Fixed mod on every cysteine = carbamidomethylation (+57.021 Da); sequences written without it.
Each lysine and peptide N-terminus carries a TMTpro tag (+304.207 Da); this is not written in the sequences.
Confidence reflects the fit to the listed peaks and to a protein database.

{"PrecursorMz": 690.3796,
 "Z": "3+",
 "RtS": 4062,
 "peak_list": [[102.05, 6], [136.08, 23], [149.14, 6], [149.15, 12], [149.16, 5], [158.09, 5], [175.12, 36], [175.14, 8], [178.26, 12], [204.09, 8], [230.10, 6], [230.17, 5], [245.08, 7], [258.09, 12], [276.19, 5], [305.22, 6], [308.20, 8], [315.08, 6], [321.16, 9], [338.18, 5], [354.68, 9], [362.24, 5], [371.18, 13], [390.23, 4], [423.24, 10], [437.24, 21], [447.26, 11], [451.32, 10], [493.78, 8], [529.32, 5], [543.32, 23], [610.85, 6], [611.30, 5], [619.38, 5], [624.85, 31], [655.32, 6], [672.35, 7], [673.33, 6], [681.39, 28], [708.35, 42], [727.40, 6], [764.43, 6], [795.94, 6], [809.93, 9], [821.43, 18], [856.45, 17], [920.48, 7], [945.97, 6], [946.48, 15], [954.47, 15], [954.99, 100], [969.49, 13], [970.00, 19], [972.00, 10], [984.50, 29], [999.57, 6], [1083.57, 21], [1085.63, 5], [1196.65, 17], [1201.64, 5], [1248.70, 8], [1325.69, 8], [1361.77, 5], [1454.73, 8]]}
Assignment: GPREEIVYLPCIYR
How sure: 99%
Other candidates: nothing close
Mass error: +3.4 ppm | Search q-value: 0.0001
Ions assigned: 175.12 is y1, 338.18 is y2, 611.30 is y4, 708.35 is y5, 354.68 is y5²⁺, 821.43 is y6, 984.50 is y7, 1083.57 is y8, 1196.65 is y9, 1325.69 is y10, 1454.73 is y11, 362.24 is b1, 308.20 is b3²⁺, 437.24 is b5²⁺, 493.78 is b6²⁺, 1085.63 is b7, 543.32 is b7²⁺, 1248.70 is b8, 624.85 is b8²⁺, 1361.77 is b9, 681.39 is b9²⁺, 809.93 is b11²⁺, 158.09 is y1-NH3, 321.16 is y2-NH3, 727.40 is b4-NH3, 856.45 is b5-NH3, 230.10 is internal PC-CO, 258.09 is internal PC, 371.18 is internal LPC, 102.05 is imm E, 136.08 is imm Y, 305.22 is cleaved tag

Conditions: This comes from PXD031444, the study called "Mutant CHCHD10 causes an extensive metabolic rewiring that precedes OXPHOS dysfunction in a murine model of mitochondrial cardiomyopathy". Source species: Mus musculus. Experimental condition: material: heart. Cleaved with trypsin. The spectra come from Orbitrap Fusion Lumos, and fragmentation was by HCD.